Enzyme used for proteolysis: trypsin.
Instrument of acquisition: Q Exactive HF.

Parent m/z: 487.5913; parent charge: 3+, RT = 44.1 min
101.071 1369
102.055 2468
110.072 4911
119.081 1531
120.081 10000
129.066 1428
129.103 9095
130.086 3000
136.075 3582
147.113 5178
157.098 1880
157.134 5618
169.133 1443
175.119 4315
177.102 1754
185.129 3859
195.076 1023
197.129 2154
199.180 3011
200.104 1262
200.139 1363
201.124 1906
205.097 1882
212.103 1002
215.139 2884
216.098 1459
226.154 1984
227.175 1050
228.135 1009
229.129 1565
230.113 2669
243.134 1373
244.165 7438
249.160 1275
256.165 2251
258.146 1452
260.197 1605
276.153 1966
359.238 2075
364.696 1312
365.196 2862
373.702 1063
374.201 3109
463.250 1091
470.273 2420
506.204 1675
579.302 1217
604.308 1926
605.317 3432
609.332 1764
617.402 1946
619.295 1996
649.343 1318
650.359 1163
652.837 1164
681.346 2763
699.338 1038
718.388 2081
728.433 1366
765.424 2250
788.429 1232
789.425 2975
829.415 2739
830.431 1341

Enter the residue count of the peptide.
13 residues in total.

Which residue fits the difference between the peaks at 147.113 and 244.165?
Peak-to-peak difference 97.052; matches proline (P), residue mass 97.053.

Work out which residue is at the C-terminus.
K (lysine).

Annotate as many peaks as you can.
147.113 is y1 +K, 244.165 is y2 +P, 829.415 is y7, 579.302 is y10^2 +TNI, 652.837 is y11^2 +F, 681.346 is y12^2 +G, 157.098 is b2 +VG, 130.086 is y1-NH3, 226.154 is y2-H2O, 765.424 is y7-CH4SO, 463.250 is y8-NH3^2, 649.343 is y12-CH4SO^2, 129.103 is a2, 110.072 is immonium H, 120.081 is immonium F

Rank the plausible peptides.
#1 VGFTNISHM[+15.9949]LTPK 0.99

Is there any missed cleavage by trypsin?
There are none.

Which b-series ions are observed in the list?
b2.

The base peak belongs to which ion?
The ion immonium F gives the peak at m/z 120.081; it corresponds to the immonium ion of phenylalanine.

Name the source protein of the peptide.
Dimethylglycine dehydrogenase (DMGDH, F1MDJ6), residues 562 to 574.